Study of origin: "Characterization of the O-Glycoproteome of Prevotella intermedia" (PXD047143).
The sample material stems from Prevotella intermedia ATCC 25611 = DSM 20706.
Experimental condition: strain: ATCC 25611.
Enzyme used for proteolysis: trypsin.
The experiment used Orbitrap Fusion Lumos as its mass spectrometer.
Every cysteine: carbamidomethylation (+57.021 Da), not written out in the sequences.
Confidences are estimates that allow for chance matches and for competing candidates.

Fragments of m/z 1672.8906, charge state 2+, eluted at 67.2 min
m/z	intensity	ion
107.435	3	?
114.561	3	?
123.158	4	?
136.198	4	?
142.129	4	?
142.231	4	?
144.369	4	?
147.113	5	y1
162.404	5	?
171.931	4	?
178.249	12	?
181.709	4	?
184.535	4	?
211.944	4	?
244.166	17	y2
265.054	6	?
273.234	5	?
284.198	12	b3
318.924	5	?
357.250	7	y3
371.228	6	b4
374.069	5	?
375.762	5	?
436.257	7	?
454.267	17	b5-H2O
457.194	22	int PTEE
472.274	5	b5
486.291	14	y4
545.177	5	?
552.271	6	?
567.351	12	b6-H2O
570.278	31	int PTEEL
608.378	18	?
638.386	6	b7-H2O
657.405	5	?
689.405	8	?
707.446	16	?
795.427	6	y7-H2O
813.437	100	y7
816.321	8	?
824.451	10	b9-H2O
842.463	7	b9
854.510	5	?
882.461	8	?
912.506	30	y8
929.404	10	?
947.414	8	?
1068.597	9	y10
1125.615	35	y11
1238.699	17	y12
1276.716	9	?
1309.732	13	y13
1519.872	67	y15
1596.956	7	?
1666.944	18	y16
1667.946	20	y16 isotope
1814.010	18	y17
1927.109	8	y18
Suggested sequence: AVLSTIAGETCDSIIFFPLALGGVVPTEELPK
Reliability: almost certain
Other candidates: none found
Modified residues: only the fixed ones
Chemical formula: C153H246N34O47S
Calculated monoisotopic mass: 3343.7625 Da
Bond coverage: 18 of 31
Neutral mass: 3343.767 Da